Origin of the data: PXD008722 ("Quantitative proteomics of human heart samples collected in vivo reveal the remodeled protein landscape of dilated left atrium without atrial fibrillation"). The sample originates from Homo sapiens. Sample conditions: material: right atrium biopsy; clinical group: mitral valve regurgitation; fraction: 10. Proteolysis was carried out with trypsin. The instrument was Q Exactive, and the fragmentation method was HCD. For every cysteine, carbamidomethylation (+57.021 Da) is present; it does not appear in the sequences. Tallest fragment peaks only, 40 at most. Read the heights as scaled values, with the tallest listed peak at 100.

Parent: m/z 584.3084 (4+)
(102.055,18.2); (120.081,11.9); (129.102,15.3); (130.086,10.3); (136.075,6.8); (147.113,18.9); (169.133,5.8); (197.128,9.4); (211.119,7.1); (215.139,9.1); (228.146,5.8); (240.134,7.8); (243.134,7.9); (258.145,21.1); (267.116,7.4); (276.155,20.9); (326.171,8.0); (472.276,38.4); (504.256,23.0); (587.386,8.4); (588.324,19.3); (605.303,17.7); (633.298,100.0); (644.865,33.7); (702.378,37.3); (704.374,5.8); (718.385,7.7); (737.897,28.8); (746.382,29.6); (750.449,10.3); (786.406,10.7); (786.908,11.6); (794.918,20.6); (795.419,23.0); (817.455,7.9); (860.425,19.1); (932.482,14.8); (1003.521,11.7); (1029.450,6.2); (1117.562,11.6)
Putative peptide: ARFEELNADLFRGTLEPVEK (secure, 99%)
Elemental formula: C104H164N28O33
Monoisotopic mass: 2333.2016 Da
Precursor mass error: +1.3 ppm
Backbone bonds with an ion: 11 of 19
Source protein: Heat shock-related 70 kDa protein 2 (HSPA2, P54652)
Location: 303-322
Taxon: Homo sapiens
Matched peaks: y1+ (147.11), y2+ (276.16), y4+ (472.28), y10++ (588.32), y11++ (644.87), y12++ (702.38), y13++ (737.90), y14++ (794.92), b2+ (228.15), b4+ (504.26), b5+ (633.30), b6+ (746.38), b7+ (860.43), y1-H2O+ (129.10), y1-NH3+ (130.09), y2-H2O+ (258.15), y14-NH3++ (786.41), b2-NH3+ (211.12), a5+ (605.30), a6+ (718.39), internal PV-CO (169.13), internal PV (197.13), internal TL (215.14), internal EL (243.13), internal EPV (326.17), E immonium (102.06), F immonium (120.08), y14-NH3++ 13C (786.91), y14++ 13C (795.42)